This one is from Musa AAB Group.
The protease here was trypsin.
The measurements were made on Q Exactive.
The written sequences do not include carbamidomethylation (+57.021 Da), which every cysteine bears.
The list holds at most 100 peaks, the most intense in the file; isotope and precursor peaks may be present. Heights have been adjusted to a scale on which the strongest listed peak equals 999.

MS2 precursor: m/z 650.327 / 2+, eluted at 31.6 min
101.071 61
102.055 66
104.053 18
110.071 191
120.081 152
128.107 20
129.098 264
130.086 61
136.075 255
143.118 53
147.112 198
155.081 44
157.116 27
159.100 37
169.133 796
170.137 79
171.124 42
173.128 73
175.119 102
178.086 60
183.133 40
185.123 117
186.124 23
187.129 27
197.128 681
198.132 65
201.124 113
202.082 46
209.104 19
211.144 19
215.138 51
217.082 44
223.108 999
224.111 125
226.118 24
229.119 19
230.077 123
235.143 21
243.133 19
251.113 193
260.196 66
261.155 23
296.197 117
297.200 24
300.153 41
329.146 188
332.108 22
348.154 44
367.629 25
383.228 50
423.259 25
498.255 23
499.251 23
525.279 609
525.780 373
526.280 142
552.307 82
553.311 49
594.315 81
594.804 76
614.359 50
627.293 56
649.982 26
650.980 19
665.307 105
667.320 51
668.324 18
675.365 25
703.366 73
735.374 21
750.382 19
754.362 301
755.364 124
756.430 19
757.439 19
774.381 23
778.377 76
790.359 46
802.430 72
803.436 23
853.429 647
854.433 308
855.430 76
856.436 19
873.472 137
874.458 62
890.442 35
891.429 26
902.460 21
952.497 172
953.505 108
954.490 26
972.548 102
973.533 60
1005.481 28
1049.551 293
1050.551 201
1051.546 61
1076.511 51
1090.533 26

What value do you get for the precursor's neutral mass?
Multiplying (m/z − 1.00728) by 2 gives a neutral mass of 1298.639 Da.

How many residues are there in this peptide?
11 residues.

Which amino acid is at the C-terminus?
Lysine, K.

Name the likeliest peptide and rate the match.
1) SYPVVSDEYLK (confidence 99%)

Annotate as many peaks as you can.
102.055 imm(E); 130.086 y1-NH3; 136.075 imm(Y); 147.112 y1; 169.133 internal-PV-CO; 170.137 internal-PV-CO M+1; 197.128 internal-PV; 198.132 internal-PV M+1; 223.108 a2; 224.111 a2 M+1; 260.196 y2; 296.197 internal-PVV; 297.200 internal-PVV M+1; 332.108 internal-SDE; 348.154 b3; 383.228 internal-PVVS; 423.259 y3; 498.255 internal-PVVSD; 525.279 y9^2+; 525.780 y9^2+ M+1; 526.280 y9^2+ M+2; 552.307 y4; 553.311 y4 M+1; 627.293 internal-PVVSDE; 754.362 y6; 755.364 y6 M+1; 853.429 y7; 854.433 y7 M+1; 855.430 y7 M+2; 856.436 y7 M+3; 952.497 y8; 953.505 y8 M+1; 1049.551 y9; 1050.551 y9 M+1; 1051.546 y9 M+2

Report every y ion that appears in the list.
y1, y2, y3, y4, y6, y7, y8 and y9.